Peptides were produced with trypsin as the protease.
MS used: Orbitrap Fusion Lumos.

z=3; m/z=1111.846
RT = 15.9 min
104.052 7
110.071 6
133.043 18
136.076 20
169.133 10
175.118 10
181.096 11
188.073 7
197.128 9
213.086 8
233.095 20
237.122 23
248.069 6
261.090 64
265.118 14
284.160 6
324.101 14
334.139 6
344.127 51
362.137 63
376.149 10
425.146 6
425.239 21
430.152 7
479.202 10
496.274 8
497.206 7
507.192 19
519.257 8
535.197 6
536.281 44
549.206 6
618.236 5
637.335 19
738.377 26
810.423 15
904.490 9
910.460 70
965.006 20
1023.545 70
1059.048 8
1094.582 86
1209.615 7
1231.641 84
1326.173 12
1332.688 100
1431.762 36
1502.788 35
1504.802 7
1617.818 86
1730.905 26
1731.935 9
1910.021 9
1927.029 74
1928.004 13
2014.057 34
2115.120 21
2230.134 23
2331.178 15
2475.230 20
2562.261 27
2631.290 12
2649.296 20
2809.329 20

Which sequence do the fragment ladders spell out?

The precursor, m/z 1111.846 with charge state 3+, has neutral mass 3332.516 Da.

Here is the y series, read from the C-terminus and starting from water plus a proton (19.018):
y1 175.118: +156.100 = R
y ion 536.281: +361.163 = unidentified residues
y ion 637.335: +101.054 = T
y ion 738.377: +101.042 = T
y ion 910.460: +172.083 = maybe A + T; order not shown
y ion 1023.545: +113.085 = L/I
y ion 1094.582: +71.037 = A
y ion 1231.641: +137.059 = H
y ion 1332.688: +101.047 = T
y ion 1431.762: +99.074 = V
y ion 1502.788: +71.026 = A
y ion 1617.818: +115.030 = D
y ion 1730.905: +113.087 = L/I
y ion 1927.029: +196.124 = maybe P + V; order not shown
y ion 2014.057: +87.028 = S
y ion 2115.120: +101.063 = T
y ion 2230.134: +115.014 = D
y ion 2331.178: +101.044 = T
y ion 2475.230: +144.052 = maybe G + S; order not shown
y ion 2562.261: +87.031 = S
y ion 2649.296: +87.035 = S
y ion 2809.329: +160.033 = C(+57.02)
End of the y ladder to MH+: 524.19 = unidentified residues

Stepping through the b ions from the N-terminus, beginning from a proton (1.007):
b2 261.090: +260.083 = maybe E + M; order not shown
b3 362.137: +101.047 = T

Given the precursor mass, the b ion at 362.137 and the y ion at 2809.329 break bonds that are 163.06 apart: Y

What the steps support is {260.083}TYC[Carbamidomethyl]SS{144.052}TDTS{196.124}LDAVTHAL{172.083}TT{361.163}R; they leave the rest open. L stands for leucine or isoleucine, which have the same mass.

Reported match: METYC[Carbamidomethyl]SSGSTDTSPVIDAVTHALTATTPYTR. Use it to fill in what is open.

260.083: ME, 260.083 by calculation
144.052: GS, 144.053 by calculation
196.124: PV, 196.121 by calculation
172.083: TA, 172.085 by calculation
361.163: PYT, 361.164 by calculation
The peptide's calculated mass is 3332.518 Da.

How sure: 99%
Peak identities:
104.052 immonium M
110.071 immonium H
133.043 immonium C(cam)
136.076 immonium Y
169.133 int(PV-CO)
175.118 y1
197.128 int(PV)
233.095 a2
237.122 int(TY-CO)
248.069 int(C[Carbamidomethyl]S)
261.090 b2
265.118 int(TY)
284.160 int(SPV)
324.101 int(YC[Carbamidomethyl])
334.139 a3
344.127 b3-H2O
362.137 b3
425.146 int(TYC[Carbamidomethyl])
425.239 int(PVID)
496.274 int(PVIDA)
507.192 b4-H2O
519.257 y4-NH3
536.281 y4
637.335 y5
738.377 y6
910.460 y8
1023.545 y9
1094.582 y10
1209.615 y23²⁺
1231.641 y11
1332.688 y12
1431.762 y13
1502.788 y14
1617.818 y15
1730.905 y16
1927.029 y18
2014.057 y19
2115.120 y20
2230.134 y21
2331.178 y22
2475.230 y24
2562.261 y25
2631.290 y26-H2O
2649.296 y26
2809.329 y27